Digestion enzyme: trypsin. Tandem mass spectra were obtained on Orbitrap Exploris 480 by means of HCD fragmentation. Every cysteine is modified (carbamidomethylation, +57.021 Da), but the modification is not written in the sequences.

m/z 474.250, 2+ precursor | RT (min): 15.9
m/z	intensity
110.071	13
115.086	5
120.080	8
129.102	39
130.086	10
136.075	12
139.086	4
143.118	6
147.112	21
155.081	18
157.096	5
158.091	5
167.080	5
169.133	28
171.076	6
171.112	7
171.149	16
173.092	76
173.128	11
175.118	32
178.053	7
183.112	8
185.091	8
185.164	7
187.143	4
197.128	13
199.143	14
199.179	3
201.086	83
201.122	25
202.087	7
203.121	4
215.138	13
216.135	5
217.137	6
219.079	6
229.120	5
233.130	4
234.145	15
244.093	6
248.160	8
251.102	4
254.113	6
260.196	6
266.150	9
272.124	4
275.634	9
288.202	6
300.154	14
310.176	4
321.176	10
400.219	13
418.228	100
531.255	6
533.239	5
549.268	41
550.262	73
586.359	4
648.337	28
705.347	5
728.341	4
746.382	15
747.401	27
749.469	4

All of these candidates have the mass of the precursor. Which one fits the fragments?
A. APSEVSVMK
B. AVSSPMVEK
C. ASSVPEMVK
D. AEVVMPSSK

D, AEVVMPSSK.

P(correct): 90%
Peak labels: y1+ at 147.112, y2+ at 234.145, y3+ at 321.176, y4+ at 418.228, y5+ at 549.268, y6+ at 648.337, y7+ at 747.401, b2+ at 201.086, b3+ at 300.154, y1-H2O+ at 129.102, y1-NH3+ at 130.086, y2-H2O+ at 216.135, y4-H2O+ at 400.219, y5-H2O+ at 531.255, a2+ at 173.092, internal-PS-CO at 157.096, internal-PS-H2O at 167.080, internal-VV-CO at 171.149, internal-PS at 185.091, internal-VV at 199.143, internal-PSS-H2O at 254.113, internal-PSS at 272.124